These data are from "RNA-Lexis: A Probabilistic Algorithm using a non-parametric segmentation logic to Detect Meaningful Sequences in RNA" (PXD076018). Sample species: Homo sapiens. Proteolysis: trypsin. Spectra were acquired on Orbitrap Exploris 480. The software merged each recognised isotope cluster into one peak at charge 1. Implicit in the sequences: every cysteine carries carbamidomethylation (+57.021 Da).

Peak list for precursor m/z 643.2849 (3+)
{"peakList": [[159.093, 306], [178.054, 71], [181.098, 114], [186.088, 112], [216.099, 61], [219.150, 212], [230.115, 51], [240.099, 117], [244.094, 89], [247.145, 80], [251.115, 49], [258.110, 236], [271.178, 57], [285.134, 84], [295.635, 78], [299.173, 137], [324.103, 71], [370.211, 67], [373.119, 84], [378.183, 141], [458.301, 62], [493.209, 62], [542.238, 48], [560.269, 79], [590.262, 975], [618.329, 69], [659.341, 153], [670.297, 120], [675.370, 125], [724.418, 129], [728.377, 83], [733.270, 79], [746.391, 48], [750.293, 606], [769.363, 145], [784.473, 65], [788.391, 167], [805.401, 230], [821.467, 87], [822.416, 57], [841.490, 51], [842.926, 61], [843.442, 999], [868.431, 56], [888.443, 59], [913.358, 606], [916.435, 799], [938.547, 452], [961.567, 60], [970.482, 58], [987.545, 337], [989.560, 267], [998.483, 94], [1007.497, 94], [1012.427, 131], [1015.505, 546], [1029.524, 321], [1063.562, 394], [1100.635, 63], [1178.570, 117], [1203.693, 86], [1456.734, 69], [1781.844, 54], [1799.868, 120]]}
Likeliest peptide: FVFHQEQVYCPDCAK
Probability: 99%
Modified residues: only the fixed ones | Formula: C86H122N22O25S2 | Error: -3.3 ppm | Cleavages seen: 7 of 14 | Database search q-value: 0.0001 | Precursor neutral mass: 1926.833 Da | Order taken from the database: F1-V2, F3-Q7, C13-K15
Assignments: 219.150 [a2], 230.115 [internal-QE-CO], 240.099 [internal-QE-H2O], 247.145 [b2], 258.110 [internal-QE], 285.134 [internal-FH], 295.635 [y5^2+], 324.103 [internal-YC], 373.119 [internal-CPD], 378.183 [y3], 493.209 [y4], 542.238 [internal-FHQE], 590.262 [y5], 733.270 [y6-NH3], 750.293 [y6], 888.443 [a7], 913.358 [y7], 916.435 [b7], 998.483 [b8-NH3], 1012.427 [y8], 1015.505 [b8], 1178.570 [b9]